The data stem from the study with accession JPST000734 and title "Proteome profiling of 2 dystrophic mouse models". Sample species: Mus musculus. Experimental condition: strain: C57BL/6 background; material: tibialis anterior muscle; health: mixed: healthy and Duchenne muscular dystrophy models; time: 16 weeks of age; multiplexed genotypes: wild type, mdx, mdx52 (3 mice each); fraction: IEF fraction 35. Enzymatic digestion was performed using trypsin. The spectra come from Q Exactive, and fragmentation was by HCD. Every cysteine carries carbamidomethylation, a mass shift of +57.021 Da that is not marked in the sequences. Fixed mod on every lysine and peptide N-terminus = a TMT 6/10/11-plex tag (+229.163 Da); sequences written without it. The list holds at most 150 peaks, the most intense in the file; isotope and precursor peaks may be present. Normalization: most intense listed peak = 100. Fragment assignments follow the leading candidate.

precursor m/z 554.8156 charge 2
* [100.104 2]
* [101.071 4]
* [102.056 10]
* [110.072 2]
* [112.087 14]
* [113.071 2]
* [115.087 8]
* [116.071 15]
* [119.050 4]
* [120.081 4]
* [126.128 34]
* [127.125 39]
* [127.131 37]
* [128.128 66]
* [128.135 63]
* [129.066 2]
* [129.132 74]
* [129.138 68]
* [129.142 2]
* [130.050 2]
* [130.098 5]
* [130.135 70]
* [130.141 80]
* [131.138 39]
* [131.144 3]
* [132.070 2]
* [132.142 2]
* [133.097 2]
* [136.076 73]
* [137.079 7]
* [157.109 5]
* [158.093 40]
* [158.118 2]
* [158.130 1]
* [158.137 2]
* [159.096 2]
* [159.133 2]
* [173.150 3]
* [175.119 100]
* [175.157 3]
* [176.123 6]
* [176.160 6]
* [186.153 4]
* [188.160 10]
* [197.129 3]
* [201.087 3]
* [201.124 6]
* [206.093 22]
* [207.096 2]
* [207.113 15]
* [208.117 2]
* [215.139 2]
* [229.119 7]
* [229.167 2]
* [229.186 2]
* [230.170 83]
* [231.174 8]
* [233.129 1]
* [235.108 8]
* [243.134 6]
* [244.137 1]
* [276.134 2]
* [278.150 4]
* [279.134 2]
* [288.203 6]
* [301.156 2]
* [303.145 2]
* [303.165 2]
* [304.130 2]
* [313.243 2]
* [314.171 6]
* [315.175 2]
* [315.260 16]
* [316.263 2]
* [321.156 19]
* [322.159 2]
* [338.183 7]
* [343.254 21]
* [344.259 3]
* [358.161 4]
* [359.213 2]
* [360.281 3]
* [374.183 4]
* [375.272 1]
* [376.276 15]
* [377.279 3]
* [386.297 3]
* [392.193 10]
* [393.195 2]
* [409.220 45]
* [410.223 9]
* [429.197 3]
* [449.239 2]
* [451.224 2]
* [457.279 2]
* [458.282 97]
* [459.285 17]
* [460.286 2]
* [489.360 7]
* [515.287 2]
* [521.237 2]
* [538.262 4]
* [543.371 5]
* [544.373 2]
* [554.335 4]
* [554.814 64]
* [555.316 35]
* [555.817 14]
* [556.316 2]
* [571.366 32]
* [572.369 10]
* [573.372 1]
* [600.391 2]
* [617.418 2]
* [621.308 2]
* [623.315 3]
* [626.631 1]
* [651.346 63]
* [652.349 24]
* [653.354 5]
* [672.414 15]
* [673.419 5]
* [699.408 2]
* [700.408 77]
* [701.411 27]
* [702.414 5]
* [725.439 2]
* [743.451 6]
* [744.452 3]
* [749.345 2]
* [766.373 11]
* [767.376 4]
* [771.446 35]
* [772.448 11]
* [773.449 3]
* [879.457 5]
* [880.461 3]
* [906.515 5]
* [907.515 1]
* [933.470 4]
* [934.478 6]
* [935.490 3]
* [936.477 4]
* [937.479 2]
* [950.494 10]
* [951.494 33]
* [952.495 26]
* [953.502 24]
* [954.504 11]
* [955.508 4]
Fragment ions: 102.056: immonium E, 112.087: immonium R-NH3, 126.128: reporter, 127.125: reporter, 127.131: reporter, 128.128: reporter, 128.135: reporter, 129.132: reporter, 129.138: reporter, 129.142: reporter, 130.135: reporter, 130.141: reporter, 131.138: reporter, 131.144: reporter, 132.142: reporter iso1, 136.076: immonium Y, 137.079: immonium Y iso1, 157.109: y1-H2O, 158.093: y1-NH3, 175.119: y1, 176.123: y1 iso1, 201.087: internal EA, 201.124: internal DL-CO, 207.113: internal AY-CO, 208.117: internal AY-CO iso1, 215.139: internal LE-CO, 229.119: internal DL, 230.170: tag ion, 231.174: tag ion iso1, 235.108: internal AY, 243.134: internal LE, 244.137: internal LE iso1, 314.171: internal LEA, 315.175: internal LEA iso1, 315.260: a1, 316.263: a1 iso1, 321.156: y2-NH3, 322.159: y2-NH3 iso1, 338.183: y2, 343.254: b1, 344.259: b1 iso1, 358.161: internal DLE, 392.193: y3-NH3, 393.195: y3-NH3 iso1, 409.220: y3, 410.223: y3 iso1, 429.197: internal DLEA, 458.282: b2, 459.285: b2 iso1, 460.286: b2 iso2, 521.237: y4-NH3, 538.262: y4, 543.371: a3, 544.373: a3 iso1, 554.814: p++, 555.316: p++ iso1, 555.817: p++ iso2, 556.316: p++ iso3, 571.366: b3, 572.369: b3 iso1, 573.372: b3 iso2, 651.346: y5, 652.349: y5 iso1, 653.354: y5 iso2, 672.414: a4, 673.419: a4 iso1, 700.408: b4, 701.411: b4 iso1, 702.414: b4 iso2, 743.451: a5, 744.452: a5 iso1, 749.345: y6-NH3, 766.373: y6, 767.376: y6 iso1, 771.446: b5, 772.448: b5 iso1, 773.449: b5 iso2
Peptide: LDLEAYR, probability 99%
Formula: C47[13C]4H82N11[15N]O15
Theoretical neutral mass: 1107.6127 Da
Mass error: +3.5 ppm
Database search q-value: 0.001
Source protein: Telomeric repeat-binding factor 2-interacting protein 1 (Terf2ip, Q91VL8)
Precursor neutral mass: 1107.617 Da